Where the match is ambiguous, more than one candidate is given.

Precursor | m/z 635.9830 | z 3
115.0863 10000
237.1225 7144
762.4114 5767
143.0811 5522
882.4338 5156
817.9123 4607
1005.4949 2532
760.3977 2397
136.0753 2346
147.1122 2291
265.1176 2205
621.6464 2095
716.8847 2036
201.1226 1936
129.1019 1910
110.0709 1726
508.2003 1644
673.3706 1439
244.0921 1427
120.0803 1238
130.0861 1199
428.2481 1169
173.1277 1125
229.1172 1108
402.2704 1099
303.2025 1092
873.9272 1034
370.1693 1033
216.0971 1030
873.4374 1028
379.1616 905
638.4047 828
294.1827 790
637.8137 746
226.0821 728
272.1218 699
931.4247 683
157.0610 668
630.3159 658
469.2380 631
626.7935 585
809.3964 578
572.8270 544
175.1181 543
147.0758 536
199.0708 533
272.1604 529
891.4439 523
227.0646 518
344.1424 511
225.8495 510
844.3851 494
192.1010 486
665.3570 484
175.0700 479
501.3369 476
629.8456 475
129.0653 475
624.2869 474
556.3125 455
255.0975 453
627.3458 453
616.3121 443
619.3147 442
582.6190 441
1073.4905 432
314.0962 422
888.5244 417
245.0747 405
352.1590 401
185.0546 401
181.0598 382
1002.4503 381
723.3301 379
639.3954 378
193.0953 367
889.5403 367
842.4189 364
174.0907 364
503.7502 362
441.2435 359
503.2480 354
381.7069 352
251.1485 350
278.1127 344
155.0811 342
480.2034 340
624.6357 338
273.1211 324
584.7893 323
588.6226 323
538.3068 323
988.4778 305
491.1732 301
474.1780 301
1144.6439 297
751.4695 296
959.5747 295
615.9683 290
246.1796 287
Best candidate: (+43.01)-VEDSSSNGQAHIHVVGVK, probability 75% or none of these, probability 25%
Matched peaks: Imm-H 110.0709, a1 115.0863, y1-18 129.1019, y1-17 130.0861, b1 143.0811, int. SS-28 147.0758, y1 147.1122, int. SS-18 157.0610, int. SS 175.0700, int. ED-18 227.0646, int. ED 245.0747, y2 246.1796, int. HI 251.1485, b2 272.1218, y3 303.2025, y4 402.2704, b4 474.1780, y5 501.3369, y11^2+ 572.8270, y17^3+ 588.6226, y12^2+ 629.8456, parent-17^3+ 630.3159, y6 638.4047, y13^2+ 673.3706, y14^2+ 716.8847, y7 751.4695, y15^2+ 760.3977, y16-17^2+ 809.3964, y16^2+ 817.9123, y17-18^2+ 873.4374, y17-17^2+ 873.9272, y17^2+ 882.4338, y8 888.5244, y9 959.5747, y11 1144.6439

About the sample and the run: Sample source (organism): Homo sapiens. Conditions of this sample: strain: Expi293F; material: purified recombinant PBAF complex bound to acetylated nucleosome; treatment: DSS cross-linking with ADP-BeF3. Digestion of the proteins employed trypsin. Spectra were recorded on Q Exactive using HCD fragmentation.